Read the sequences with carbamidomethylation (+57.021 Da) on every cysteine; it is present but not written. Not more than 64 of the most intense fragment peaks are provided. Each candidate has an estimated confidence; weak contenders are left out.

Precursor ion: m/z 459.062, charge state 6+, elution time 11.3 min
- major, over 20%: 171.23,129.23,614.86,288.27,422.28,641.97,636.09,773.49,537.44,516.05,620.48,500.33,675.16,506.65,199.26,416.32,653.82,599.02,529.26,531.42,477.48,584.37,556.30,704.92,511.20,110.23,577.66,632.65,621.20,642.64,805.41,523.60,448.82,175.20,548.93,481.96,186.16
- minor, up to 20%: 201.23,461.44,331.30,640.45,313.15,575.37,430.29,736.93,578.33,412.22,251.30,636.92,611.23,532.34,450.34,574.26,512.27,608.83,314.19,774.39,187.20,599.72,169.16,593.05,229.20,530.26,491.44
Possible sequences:
1. VVDNTVVVEGKHEEREDGHGM[+15.9949]IQR (very high, 99%)
Mods: oxidation on M21; Chemical formula: C113H185N37O41S; Intensity explained: 24%; Bond coverage: 8 of 23; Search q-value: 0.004; Protein: Heat shock protein 27 (Hsp27, P02518); Protein positions: 108-131; Measured neutral mass: 2748.328 Da
Assignments:
Imm-H 110.23
a2+ 171.23
y1+ 175.20
b2+ 199.26
y3+ 416.32
b5+ 529.26
b5+ isotope 530.26
y13+++ 537.44
y5+ 620.48
y17+++ 675.16
y12++ 736.93
y13++ 805.41

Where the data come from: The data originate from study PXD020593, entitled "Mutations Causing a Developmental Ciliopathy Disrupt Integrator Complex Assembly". The study covers Drosophila melanogaster and Homo sapiens. The sample: strain: S2. Proteins were cut into peptides with trypsin. Acquisition was done on Orbitrap Fusion. Expect fragment mass errors of up to 0.5 m/z.